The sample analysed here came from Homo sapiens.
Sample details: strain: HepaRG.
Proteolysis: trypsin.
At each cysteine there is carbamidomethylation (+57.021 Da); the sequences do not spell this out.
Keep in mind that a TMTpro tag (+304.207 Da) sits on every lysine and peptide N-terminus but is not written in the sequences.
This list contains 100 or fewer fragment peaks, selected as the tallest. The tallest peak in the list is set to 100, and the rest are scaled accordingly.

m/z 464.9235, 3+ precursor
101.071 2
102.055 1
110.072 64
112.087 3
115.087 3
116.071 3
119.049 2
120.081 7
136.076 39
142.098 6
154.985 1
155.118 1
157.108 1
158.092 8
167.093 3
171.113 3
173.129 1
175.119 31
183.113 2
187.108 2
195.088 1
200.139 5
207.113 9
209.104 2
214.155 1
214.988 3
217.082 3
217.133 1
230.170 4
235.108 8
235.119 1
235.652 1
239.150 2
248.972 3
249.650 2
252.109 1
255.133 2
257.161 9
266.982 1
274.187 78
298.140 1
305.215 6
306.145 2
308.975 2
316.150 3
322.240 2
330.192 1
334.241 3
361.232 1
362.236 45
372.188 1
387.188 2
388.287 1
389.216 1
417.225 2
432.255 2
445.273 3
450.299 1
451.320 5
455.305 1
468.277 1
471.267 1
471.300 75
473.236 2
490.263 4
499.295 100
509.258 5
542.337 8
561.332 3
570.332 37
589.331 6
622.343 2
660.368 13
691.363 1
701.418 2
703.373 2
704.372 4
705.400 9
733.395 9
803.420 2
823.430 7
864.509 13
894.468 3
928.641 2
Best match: GHAYAVTDVR
Match confidence: almost certain, 99%
Next best: none found
Modifications: only the fixed ones
Intensity explained: 83%
Bonds covered: 9 of 9
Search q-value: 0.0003
From protein: Calpain-5 (CAPN5, O15484)
Position in protein: 251-260
Organism: Homo sapiens
Measured neutral mass: 1391.749 Da
Order taken from the database: none
Marked peaks: 110.072: immonium H; 112.087: immonium R-NH3; 136.076: immonium Y; 157.108: y1-H2O; 158.092: y1-NH3; 171.113: int(AV); 175.119: y1; 207.113: int(AY-CO); 209.104: int(HA); 217.082: int(TD); 235.108: int(AY); 257.161: y2-NH3; 274.187: y2; 298.140: int(VTD-H2O); 305.215: tag ion; 306.145: int(AYA); 316.150: int(VTD); 334.241: a1; 362.236: b1; 372.188: y3-NH3; 387.188: int(AVTD); 389.216: y3; 471.300: a2; 473.236: y4-NH3; 490.263: y4; 499.295: b2; 542.337: a3; 570.332: b3; 589.331: y5; 660.368: y6; 705.400: a4; 733.395: b4; 823.430: y7; 894.468: y8